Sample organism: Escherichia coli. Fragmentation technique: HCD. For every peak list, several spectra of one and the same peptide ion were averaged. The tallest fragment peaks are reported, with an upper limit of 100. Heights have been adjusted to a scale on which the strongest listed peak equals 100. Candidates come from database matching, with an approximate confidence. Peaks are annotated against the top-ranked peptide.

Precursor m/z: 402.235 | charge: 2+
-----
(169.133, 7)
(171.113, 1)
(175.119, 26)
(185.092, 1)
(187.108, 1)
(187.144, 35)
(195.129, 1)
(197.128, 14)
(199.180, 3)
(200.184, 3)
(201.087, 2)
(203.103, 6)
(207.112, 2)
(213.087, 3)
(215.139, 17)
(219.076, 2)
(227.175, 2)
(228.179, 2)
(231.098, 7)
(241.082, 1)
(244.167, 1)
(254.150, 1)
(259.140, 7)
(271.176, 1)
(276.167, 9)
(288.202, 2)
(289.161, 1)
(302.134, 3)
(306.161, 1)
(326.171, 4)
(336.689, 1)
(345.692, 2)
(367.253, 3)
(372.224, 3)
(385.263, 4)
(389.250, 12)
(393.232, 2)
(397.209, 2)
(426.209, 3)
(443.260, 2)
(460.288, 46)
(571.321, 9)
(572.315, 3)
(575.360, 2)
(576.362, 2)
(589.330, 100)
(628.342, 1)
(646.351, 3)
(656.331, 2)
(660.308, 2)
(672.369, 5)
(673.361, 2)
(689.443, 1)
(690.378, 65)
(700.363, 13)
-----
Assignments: y1 at 175.12; y2 at 276.17; y3 at 389.25; y4 at 460.29; y5 at 589.33; y6 at 690.38; y6++ at 345.69; b2 at 215.14; y2-NH3 at 259.14; y3-NH3 at 372.22; y4-NH3 at 443.26; y5-H2O at 571.32; y6-H2O at 672.37; y6-H2O++ at 336.69; b2-H2O at 197.13; b3-H2O at 326.17; b4-H2O at 397.21; a2 at 187.14; parent-H2O++ at 393.23; int. EA at 201.09; int. TE-CO at 203.10; int. TE-H2O at 213.09; int. TE at 231.10; int. TEA at 302.13; y5-H2O isotope at 572.32; y6-H2O isotope at 673.36
Peptide: LTEALTR (confidence 0.99)
PTMs: none
Calculated monoisotopic mass: 802.4549 Da
Intensity explained: 85%
Backbone bonds with an ion: 6 of 6
Protein match: D-tagatose-1,6-bisphosphate aldolase subunit GatZ (gatZ, P0C8J8)
Protein positions: 209-215
Order not shown by the fragments: none